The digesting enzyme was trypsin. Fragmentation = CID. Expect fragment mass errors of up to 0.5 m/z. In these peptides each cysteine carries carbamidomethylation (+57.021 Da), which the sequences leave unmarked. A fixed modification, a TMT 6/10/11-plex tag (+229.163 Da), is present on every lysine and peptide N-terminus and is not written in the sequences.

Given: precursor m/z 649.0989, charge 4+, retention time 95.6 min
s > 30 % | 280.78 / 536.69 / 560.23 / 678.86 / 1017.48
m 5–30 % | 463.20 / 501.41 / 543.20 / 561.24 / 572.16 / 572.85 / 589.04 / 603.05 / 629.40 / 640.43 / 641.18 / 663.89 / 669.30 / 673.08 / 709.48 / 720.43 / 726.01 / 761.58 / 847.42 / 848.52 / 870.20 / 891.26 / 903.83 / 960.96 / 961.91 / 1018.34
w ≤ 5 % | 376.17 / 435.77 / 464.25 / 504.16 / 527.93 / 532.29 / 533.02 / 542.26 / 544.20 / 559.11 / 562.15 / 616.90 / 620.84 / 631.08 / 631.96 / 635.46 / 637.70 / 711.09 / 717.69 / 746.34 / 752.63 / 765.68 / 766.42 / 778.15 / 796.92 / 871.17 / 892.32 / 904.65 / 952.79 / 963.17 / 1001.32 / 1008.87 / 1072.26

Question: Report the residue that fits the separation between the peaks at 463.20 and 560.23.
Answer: A gap of 97.03 fits proline (P), residue mass 97.05.

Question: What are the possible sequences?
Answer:
#1 LTVPDDMAANCIYLNIPSK (prob. 0.99)

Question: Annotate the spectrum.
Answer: 560.23: y3, 536.69: b8^2+, 1017.48: b16^2+, 280.78: y3^2+, 561.24: y3 isotope, 960.96: b15^2+, 572.16: b9^2+, 669.30: y9^2+, 847.42: b13^2+, 709.48: b11^2+, 501.41: b7^2+, 761.58: y11^2+, 726.01: y10^2+, 640.43: b4, 543.20: b3 or y3-17, 463.20: y2, 903.83: b14^2+, 629.40: b10^2+, 542.26: y3-18, 376.17: y1, 796.92: y12^2+, 1001.32: b7, 464.25: y2 isotope

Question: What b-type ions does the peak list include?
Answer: b4, b7, b8, b9, b10, b11, b13, b14, b15 and b16.